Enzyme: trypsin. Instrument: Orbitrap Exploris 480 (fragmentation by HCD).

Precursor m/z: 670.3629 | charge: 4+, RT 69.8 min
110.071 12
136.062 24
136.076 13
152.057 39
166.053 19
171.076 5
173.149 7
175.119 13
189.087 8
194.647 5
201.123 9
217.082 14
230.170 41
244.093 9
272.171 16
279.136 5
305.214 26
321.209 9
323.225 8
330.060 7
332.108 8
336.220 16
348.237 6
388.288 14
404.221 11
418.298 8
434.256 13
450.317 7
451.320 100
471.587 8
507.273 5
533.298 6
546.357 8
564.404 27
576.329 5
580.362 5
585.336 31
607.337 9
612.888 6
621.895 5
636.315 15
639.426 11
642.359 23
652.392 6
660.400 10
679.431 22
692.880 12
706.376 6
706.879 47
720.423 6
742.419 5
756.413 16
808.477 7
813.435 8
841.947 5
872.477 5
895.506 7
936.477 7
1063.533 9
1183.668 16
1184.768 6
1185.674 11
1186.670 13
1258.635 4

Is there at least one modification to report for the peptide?
Yes, it bears a TMTpro tag on the N-terminus, a TMTpro tag on K5 and a TMTpro tag on K16.

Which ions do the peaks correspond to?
[(305.214, "intact tag"), (332.108, "int SED"), (434.256, "b1"), (451.320, "y1"), (564.404, "y2"), (576.329, "b5-H2O²⁺"), (585.336, "b5²⁺"), (636.315, "b3"), (642.359, "b6²⁺"), (679.431, "y3"), (706.879, "b7²⁺"), (756.413, "b8²⁺"), (808.477, "y4"), (813.435, "b9²⁺"), (841.947, "b10²⁺"), (895.506, "y5")]

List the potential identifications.
(+304.21)-ESDTK(+304.21)NEVNGTSEDIK(+304.21)
Match confidence: almost certain

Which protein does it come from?
Luc7-like protein 3 (LUC7L3, O95232), residues 409 to 424.